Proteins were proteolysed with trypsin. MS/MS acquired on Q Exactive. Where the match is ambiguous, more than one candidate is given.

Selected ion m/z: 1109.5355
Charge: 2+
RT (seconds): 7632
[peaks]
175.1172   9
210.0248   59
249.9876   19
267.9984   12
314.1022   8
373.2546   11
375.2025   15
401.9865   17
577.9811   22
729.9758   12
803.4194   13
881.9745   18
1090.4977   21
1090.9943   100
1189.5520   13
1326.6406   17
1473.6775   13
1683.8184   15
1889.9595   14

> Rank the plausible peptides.
VFQC(+57.02)PIFHVN(+0.98)GDSVEDVVR
Estimated confidence: 90%

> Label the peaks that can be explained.
175.1172: y(1) | 373.2546: y(3) | 375.2025: b(3) | 803.4194: y(7) | 1090.4977: y(10) | 1189.5520: y(11) | 1326.6406: y(12) | 1473.6775: y(13) | 1683.8184: y(15)

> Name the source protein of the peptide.
oxoglutarate dehydrogenase (succinyl-transferring) (C3747_85g203, A0A2V2WJP5, Trypanosoma cruzi), residues 470 to 488 (not unique: other genes encoding it, 3).

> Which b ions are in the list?
b3.